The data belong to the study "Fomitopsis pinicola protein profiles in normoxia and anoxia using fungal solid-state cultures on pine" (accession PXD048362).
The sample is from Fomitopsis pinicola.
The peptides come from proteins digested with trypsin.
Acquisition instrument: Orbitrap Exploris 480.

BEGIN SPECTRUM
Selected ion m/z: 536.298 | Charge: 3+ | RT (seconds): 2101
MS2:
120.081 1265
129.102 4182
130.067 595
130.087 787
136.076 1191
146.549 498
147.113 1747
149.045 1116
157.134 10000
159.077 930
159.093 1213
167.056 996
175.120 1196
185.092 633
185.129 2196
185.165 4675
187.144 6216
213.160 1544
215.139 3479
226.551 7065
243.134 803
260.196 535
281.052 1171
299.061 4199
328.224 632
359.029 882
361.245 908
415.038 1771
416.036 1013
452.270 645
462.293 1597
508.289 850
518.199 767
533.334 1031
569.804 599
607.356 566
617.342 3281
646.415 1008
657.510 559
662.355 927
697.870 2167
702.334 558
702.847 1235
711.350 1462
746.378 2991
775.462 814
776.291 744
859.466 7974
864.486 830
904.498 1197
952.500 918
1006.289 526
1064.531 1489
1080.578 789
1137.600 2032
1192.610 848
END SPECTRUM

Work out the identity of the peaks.
| m/z | ion |
|---|---|
| 175.120 | y1 |
| 508.289 | y4 |
| 607.356 | y5 |
| 864.486 | y7 |
| 1080.578 | y9 |
| 1137.600 | y10 |
| 662.355 | y12²⁺ |
| 697.870 | y13²⁺ |
| 213.160 | b2 |
| 185.165 | a2 |
| 136.076 | immonium Y |

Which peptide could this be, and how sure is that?
VIASVGSEEKVAYVR
Est. probability: 99%
Probably mixed in: AINDKC[+57.0215]EELATTLK (3+, m/z 535.94): y1 147.113, b2 185.129, y2 260.196, y3 361.245, y4 462.293, y5 533.334, y6 646.415, y7 775.462, y8 904.498, y9 1064.531